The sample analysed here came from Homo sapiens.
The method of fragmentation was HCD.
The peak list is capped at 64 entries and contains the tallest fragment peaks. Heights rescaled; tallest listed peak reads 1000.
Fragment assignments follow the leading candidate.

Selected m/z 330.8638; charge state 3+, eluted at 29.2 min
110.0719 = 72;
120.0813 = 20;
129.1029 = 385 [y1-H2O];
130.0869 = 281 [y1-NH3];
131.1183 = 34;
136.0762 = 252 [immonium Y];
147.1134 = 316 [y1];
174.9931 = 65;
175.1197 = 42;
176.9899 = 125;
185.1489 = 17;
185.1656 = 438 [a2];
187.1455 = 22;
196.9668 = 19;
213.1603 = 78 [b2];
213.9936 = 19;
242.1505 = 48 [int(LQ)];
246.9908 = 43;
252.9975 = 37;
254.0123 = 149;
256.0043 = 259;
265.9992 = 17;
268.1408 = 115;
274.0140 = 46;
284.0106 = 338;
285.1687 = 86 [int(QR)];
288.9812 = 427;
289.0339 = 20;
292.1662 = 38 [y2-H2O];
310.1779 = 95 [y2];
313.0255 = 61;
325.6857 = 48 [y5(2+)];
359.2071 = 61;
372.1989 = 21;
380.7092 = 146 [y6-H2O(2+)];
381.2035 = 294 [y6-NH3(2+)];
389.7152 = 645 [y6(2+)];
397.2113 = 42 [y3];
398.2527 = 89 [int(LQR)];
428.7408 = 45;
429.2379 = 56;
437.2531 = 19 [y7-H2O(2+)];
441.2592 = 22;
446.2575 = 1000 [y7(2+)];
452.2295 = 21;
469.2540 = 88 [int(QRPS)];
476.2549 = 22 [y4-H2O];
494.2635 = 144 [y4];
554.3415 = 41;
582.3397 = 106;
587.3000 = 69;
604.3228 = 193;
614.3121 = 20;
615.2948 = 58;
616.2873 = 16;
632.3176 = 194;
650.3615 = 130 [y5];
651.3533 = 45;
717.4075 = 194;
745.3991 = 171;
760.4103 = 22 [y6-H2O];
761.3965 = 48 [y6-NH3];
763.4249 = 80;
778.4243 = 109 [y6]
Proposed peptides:
1) VLQRPSYK - 0.99
Formula: C45H75N13O12 | Calculated mass: 989.5658 Da | Backbone bonds with an ion: 7 of 7 | Species: Homo sapiens | Residues the ladder does not order: none